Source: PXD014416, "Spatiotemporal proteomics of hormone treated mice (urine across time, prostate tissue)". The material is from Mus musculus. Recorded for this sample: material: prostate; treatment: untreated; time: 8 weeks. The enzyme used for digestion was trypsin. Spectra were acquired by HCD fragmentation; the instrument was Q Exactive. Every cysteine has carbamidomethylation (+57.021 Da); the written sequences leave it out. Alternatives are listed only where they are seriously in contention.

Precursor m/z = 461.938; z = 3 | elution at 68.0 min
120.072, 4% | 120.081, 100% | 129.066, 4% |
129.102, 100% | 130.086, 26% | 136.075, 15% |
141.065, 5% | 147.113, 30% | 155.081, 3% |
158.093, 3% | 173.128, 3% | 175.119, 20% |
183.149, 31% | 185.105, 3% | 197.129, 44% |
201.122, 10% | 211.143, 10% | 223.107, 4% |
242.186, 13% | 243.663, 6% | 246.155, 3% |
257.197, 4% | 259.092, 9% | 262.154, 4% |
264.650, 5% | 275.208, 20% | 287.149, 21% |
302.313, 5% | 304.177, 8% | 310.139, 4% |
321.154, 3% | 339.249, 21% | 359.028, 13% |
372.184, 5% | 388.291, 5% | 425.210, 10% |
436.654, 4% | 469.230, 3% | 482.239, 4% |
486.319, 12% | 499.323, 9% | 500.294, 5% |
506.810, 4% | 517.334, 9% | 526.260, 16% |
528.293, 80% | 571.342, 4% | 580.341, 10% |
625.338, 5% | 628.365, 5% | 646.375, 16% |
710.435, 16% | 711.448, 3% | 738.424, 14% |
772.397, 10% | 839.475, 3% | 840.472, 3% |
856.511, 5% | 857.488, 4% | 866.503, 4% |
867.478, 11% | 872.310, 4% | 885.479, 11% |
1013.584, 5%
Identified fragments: [(120.081, "immonium F"), (129.102, "y_1-H2O+"), (130.086, "y_1-NH3+"), (147.113, "y_1+"), (183.149, "int PI-CO"), (197.129, "a_2+"), (211.143, "int PI"), (242.186, "int LK"), (257.197, "y_2-H2O+"), (259.092, "int EE"), (264.650, "b_4++"), (275.208, "y_2+"), (304.177, "int FR"), (388.291, "y_3+"), (469.230, "int PIEE"), (499.323, "y_4-H2O+"), (500.294, "a_4+"), (506.810, "y_8++"), (517.334, "y_4+"), (528.293, "b_4+"), (571.342, "y_9-H2O++"), (580.341, "y_9++"), (625.338, "b_5+"), (628.365, "y_5-H2O+"), (646.375, "y_5+"), (710.435, "a_6+"), (738.424, "b_6+"), (839.475, "y_7-NH3+"), (840.472, "y_7-NH3+ isotope"), (856.511, "y_7+"), (867.478, "b_7+")]
Assignment: [-17.0265]-QLFRPIEELKK
Est. probability: 99%
Monoisotopic mass: 1382.7922 Da | Share of listed intensity explained: 71% | Cleavages seen: 9 of 10 | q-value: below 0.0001 | Residues whose order the peaks leave open: Q1-L2